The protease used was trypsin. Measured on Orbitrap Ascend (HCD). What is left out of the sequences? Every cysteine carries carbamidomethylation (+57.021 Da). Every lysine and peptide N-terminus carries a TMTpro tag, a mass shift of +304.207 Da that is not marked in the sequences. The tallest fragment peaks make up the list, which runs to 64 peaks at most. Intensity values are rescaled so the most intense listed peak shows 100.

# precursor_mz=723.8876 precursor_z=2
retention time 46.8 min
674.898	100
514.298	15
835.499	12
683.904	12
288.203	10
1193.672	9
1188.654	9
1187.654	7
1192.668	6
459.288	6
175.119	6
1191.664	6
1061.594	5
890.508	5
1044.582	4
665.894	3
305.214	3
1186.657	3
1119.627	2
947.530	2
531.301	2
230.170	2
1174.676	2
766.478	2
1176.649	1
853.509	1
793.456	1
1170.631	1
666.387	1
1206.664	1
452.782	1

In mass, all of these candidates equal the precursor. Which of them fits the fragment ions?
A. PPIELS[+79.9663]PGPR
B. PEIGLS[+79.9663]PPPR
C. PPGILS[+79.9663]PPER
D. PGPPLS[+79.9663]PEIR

The answer is D. Compare the matched b and y ions: 1 for A, 2 for B, 1 for C and 5 for D.

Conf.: 99%
Peak identities:
175.119 → y1
288.203 → y2
305.214 → intact tag
459.288 → b2
514.298 → y4
674.898 → prec-H3PO4²⁺
766.478 → b5
793.456 → y7-H3PO4
835.499 → b6-H3PO4
890.508 → y8-H3PO4
947.530 → y9-H3PO4
1061.594 → b8-H3PO4
1174.676 → b9-H3PO4